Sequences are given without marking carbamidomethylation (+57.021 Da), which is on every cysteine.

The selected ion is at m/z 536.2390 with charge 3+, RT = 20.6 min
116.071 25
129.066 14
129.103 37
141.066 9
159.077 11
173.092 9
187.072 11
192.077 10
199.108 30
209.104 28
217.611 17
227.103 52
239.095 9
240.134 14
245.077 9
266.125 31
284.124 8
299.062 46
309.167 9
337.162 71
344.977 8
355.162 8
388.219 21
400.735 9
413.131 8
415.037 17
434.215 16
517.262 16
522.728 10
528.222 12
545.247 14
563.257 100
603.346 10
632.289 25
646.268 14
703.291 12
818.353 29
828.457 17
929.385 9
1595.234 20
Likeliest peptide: AHGAPEPEGEDEKSGP
How sure: high
Modifications: none
Explained intensity: 70%
Backbone bonds with an ion: 11 of 15
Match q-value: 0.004
Protein match: NF-kappa-B inhibitor beta (NFKBIB, Q15653)
Observed mass: 1605.695 Da
Specificity: one end was not made by the enzyme
Stretches of unproven order: A1-H2, P7-E8, G9-E10, K13-S14
Peak assignments: 116.071 -> y1; 129.066 -> int GA; 159.077 -> int EG-CO; 173.092 -> y2; 187.072 -> int EG; 199.108 -> int PE-CO; 209.104 -> b2; 217.611 -> b5²⁺; 227.103 -> int PE; 245.077 -> int ED; 266.125 -> b3; 284.124 -> int PEG; 309.167 -> a4; 337.162 -> b4; 355.162 -> int GAPE; 388.219 -> y4; 434.215 -> b5; 517.262 -> y5; 522.728 -> y10²⁺; 545.247 -> b6-H2O; 563.257 -> b6; 632.289 -> y6; 818.353 -> y8; 929.385 -> y9-H2O

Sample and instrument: Sample species: Homo sapiens. The study examines how two DNA damaging agents, etoposide and hydroxyurea, change the phosphorylation of the NF-kB subunit RelA and its binding partners over time in U2OS cells. HA-tagged RelA was immunoprecipitated from cells treated for 30, 60 or 120 min or from DMSO controls, in three biological replicates, and phosphopeptides were quantified label-free. Experimental condition: strain: U2OS expressing HA-RelA; material: HA-RelA immunoprecipitate from cell lysate; genotype: stable HA-RelA expression; extract: TiO2 phosphopeptide enrichment; medium: DMEM with 10% fetal bovine serum. Proteins were proteolysed with trypsin. Mass spectrometer Q Exactive HF, fragmentation CID.